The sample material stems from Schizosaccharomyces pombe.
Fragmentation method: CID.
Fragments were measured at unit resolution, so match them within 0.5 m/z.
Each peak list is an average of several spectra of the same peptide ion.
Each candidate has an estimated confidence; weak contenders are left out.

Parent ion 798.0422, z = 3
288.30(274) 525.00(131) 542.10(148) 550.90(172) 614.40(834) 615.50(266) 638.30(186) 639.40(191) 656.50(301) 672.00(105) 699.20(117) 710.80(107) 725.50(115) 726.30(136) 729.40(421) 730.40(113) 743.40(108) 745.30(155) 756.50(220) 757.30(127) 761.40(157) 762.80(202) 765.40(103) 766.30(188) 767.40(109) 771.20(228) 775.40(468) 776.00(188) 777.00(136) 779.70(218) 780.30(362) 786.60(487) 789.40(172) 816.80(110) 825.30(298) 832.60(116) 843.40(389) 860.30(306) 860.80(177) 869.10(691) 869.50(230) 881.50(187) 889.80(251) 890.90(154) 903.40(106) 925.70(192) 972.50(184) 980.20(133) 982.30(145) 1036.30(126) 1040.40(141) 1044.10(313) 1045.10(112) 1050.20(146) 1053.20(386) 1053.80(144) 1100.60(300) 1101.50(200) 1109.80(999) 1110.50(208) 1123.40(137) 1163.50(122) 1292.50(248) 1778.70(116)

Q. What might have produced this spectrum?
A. ISIDNLSC(cam)M(ox)LEQENDPTQLR [0.99]

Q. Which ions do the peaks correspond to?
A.
mz,ion
1109.80,b19 2+
614.40,y5
869.10,y14 2+
775.40,b13 2+
729.40,y6
843.40,y7
1053.20,b18 2+
1044.10,b18-H2O 2+
656.50,b6
1100.60,y9
825.30,y13 2+
288.30,y2
889.80,b15 2+
1292.50,b11
1101.50,y9 isotope
925.70,y15 2+
639.40,b6-NH3
972.50,y8
550.90,y9 2+
745.30,y12 2+
982.30,y16 2+
1040.40,y17 2+
980.20,b17-H2O 2+
1163.50,b10
1778.70,b15
832.60,b14 2+
725.50,b7-H2O
730.40,y6 isotope
743.40,b7
710.80,b12 2+
903.40,b8
672.00,y11 2+

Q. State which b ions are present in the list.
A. b6, b7, b8, b10, b11, b12, b13, b14, b15, b18 and b19.

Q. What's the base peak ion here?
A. The ion b19 2+ accounts for m/z 1109.80: the first 19 residues (ISIDNLSCMLEQENDPTQL), charge 2+.